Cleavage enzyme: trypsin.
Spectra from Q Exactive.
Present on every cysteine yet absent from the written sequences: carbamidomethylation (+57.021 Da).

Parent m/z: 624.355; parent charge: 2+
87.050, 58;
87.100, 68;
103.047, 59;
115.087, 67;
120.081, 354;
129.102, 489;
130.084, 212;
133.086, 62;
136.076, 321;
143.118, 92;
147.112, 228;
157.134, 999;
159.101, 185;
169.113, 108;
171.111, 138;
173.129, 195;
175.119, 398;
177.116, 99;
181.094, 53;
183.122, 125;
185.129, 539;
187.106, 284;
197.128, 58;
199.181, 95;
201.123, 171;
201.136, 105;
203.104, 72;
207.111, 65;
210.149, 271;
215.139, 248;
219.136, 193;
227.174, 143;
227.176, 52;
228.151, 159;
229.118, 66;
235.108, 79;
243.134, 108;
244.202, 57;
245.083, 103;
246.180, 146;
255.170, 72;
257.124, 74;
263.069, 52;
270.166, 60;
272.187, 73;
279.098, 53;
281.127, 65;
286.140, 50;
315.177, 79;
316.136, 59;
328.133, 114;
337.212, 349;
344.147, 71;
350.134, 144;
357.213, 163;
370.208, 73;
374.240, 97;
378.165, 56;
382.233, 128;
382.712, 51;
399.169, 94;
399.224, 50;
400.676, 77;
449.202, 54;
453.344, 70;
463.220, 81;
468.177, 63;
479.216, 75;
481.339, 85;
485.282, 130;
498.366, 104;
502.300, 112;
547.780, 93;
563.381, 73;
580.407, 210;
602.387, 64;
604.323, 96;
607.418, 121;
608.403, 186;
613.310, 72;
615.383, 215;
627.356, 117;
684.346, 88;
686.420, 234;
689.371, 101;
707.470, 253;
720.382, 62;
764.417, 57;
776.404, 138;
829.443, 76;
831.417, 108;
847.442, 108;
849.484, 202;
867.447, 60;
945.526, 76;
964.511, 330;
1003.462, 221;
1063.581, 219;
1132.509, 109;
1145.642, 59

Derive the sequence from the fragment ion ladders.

Precursor record: m/z 624.355 | charge 2+ | neutral mass 1246.695 Da.

From a start of water plus a proton (19.018), the y ions read from the C-terminal end:
y1 147.112: +128.094 = K
y2 246.180: +99.068 = V
y3 374.240: +128.060 = Q
y4 502.300: +128.060 = Q
y5 615.383: +113.083 = L/I
y6 686.420: +71.037 = A
y7 849.484: +163.064 = Y
y8 964.511: +115.027 = D
y9 1063.581: +99.070 = V
Spacing between the final y ion and MH+: 184.12 = perhaps A + L/I (order unknown)

Stepping through the b ions from the N-terminus, beginning from a proton (1.007):
b2 185.129: +184.122 = perhaps A + L/I (order unknown)
b4 399.224: +214.095 = perhaps D + V (order unknown)

Reading, N- to C-terminus: <gap 184.122>VDYALQQVK (unresolved stretches are given as masses). I and L are not distinguished.

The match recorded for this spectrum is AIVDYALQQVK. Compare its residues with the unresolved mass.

184.122 Da is AI, whose residues add up to 184.121.
Total: 1246.692 Da calculated, 1246.695 Da from the precursor.

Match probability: 0.99
Peak identities:
y1 +K: 147.112
y2 +V: 246.180
y3 +Q: 374.240
y4 +Q: 502.300
y5 +L: 615.383
y6 +A: 686.420
y7 +Y: 849.484
y8 +D: 964.511
y9 +V: 1063.581
b2 +AI: 185.129
b4 +VD: 399.224
y1-H2O: 129.102
y1-NH3: 130.084
y3-NH3: 357.213
a2: 157.134
int. DYA: 350.134
int. LQQ: 370.208
int. VDY: 378.165
int. VDYA: 449.202
int. DYAL: 463.220
imm Y: 136.076